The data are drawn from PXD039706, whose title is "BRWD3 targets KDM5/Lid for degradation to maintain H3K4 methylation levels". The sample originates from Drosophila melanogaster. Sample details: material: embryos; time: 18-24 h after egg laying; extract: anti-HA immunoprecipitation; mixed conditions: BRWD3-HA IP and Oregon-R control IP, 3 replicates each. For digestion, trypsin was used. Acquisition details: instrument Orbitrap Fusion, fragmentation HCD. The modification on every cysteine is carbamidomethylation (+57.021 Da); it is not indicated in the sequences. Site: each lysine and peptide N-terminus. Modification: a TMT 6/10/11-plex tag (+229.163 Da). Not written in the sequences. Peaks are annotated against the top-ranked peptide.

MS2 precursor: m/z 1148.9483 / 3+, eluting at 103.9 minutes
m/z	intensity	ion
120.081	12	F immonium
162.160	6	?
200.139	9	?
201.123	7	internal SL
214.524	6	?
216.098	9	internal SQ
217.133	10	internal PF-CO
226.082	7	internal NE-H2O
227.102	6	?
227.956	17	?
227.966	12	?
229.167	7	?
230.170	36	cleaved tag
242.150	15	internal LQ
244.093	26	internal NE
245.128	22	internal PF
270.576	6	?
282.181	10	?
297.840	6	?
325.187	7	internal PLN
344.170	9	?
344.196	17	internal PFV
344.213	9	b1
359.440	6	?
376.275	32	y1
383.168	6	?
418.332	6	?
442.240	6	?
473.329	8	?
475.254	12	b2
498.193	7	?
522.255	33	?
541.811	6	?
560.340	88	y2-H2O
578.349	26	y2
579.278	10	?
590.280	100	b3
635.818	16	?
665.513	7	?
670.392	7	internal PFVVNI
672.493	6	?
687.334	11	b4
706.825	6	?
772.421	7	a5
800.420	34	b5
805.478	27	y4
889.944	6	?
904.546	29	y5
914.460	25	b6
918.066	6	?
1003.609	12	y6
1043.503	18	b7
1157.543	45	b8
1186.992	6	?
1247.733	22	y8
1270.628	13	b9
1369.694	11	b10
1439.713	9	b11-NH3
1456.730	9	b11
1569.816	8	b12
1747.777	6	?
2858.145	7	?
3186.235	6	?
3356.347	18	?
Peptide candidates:
#1 NMDPLNENIVSLLQGSQDPFVVNIW(ox)K - very likely
Calculated monoisotopic mass: 3443.8165 Da
Precursor mass error: +1.9 ppm
Backbone bonds with an ion: 18 of 25
Residues the ladder does not order: L13-D18, P19-F20, N23-I24